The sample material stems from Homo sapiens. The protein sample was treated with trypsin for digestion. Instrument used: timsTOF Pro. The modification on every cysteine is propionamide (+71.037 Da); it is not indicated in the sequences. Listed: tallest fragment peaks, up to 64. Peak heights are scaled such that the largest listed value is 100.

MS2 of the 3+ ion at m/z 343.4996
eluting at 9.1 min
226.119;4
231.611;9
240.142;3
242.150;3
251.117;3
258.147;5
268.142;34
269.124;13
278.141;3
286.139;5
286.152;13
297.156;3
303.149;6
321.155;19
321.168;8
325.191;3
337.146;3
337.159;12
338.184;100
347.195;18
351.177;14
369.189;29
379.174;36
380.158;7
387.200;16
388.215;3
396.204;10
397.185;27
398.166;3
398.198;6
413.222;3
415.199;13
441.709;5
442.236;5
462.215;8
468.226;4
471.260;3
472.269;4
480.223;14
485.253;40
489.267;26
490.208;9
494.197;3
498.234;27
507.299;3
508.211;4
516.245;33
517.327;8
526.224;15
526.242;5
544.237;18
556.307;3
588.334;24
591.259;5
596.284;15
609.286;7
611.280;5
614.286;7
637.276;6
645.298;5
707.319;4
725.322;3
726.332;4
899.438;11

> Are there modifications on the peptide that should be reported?
No reportable modification.

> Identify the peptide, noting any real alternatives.
EREEFYR
Posterior probability: 99%

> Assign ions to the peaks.
m/z 338.184: y2 +YR
m/z 485.253: y3 +F
m/z 899.438: y6 +REE
m/z 286.152: b2 +ER
m/z 415.199: b3 +E
m/z 544.237: b4 +E
m/z 321.155: y2-NH3
m/z 468.226: y3-NH3
m/z 596.284: y4-H2O
m/z 725.322: y5-H2O
m/z 441.709: y6-NH3^2
m/z 268.142: b2-H2O
m/z 269.124: b2-NH3
m/z 397.185: b3-H2O
m/z 398.166: b3-NH3
m/z 526.224: b4-H2O
m/z 337.146: b5-H2O^2
m/z 387.200: a3
m/z 516.245: a4

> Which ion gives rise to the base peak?
m/z 338.184 represents y2, namely the last 2 residues (YR), charge 1+.

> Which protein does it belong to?
V-type proton ATPase subunit D (ATP6V1D, Q9Y5K8), residues 195 to 201.

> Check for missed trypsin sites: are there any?
Yes, 1; the enzyme did not cut after R2.

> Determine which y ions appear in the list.
y2, y3 and y6.